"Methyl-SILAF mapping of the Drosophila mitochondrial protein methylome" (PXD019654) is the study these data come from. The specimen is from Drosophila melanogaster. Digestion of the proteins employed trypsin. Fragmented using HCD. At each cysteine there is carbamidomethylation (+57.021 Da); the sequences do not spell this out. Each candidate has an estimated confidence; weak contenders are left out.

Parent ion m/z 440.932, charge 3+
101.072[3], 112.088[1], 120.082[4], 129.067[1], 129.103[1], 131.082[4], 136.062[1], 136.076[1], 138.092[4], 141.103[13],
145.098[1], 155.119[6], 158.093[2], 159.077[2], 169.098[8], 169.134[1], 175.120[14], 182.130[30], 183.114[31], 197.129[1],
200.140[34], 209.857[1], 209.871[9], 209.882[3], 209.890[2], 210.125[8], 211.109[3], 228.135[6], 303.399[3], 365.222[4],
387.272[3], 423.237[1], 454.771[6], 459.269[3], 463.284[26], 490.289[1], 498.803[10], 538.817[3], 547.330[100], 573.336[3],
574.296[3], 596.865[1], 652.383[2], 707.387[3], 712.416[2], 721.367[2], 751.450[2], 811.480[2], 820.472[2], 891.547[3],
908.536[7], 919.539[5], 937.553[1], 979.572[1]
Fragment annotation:
* 175.120 = y1+ +R
* 387.272 = y3+ +IV
* 573.336 = y5+ +GE
* 365.222 = y6++ +R
* 463.284 = y8++ +PV
* 498.803 = y9++ +A
* 547.330 = y10++ +P
* 596.865 = y11++ +V
* 228.135 = b2+ +QV
* 158.093 = y1-NH3+
* 712.416 = y6-NH3+
* 811.480 = y7-NH3+
* 908.536 = y8-NH3+
* 454.771 = y8-NH3++
* 979.572 = y9-NH3+
* 490.289 = y9-NH3++
* 538.817 = y10-NH3++
* 210.125 = b2-H2O+
* 211.109 = b2-NH3+
* 101.072 = a1+
* 200.140 = a2+
* 141.103 = int. PA-CO
* 169.098 = int. PA
* 169.134 = int. VP-CO
* 197.129 = int. VP
* 652.383 = int. PVRGEI
* 112.088 = R-NH3 immonium
Candidate: QVPAPVRGEIVR (99%)
Mods: none
Formula: C58H101N19O16
Calculated mass: 1319.7674 Da
Intensity explained: 67%
Backbone bonds with an ion: 8 of 11
From protein: aldehyde dehydrogenase (NAD(+)) (Aldh7A1, Q8SXQ1)
Location: 102-113
Taxon: Drosophila melanogaster
Observed mass: 1319.774 Da